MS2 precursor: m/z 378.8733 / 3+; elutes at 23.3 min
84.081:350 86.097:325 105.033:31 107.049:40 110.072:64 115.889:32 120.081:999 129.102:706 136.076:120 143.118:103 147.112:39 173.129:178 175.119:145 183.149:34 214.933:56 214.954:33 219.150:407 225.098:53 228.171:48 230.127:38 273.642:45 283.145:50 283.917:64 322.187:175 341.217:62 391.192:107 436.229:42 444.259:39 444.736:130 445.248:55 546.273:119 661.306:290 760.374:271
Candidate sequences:
* FVKVDSHFR (confidence 99%)
Molecular formula: C53H79N15O13
Monoisotopic mass: 1133.5982 Da
Precursor mass error: -0.1 ppm
Cleavages seen: 7 of 8
Observed mass: 1133.598 Da
Residues the ladder does not order: F1-V2
Fragment matches: [(120.081, "imm F"), (219.150, "a2"), (84.081, "imm K-NH3"), (661.306, "y5"), (760.374, "y6"), (322.187, "y2"), (175.119, "y1"), (444.736, "y7^2"), (546.273, "y4"), (110.072, "imm H"), (225.098, "internal SH"), (228.171, "internal VK"), (273.642, "y4^2"), (436.229, "y7-NH3^2"), (230.127, "y3^2")]

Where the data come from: The sample material stems from Homo sapiens. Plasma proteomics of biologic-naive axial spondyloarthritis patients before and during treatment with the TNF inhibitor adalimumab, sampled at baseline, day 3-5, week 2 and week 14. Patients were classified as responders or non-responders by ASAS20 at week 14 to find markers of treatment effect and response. The sample: material: depleted plasma; treatment: adalimumab; clinical group: axial spondyloarthritis, responder. Enzyme: trypsin. The peptides were measured on Q Exactive HF.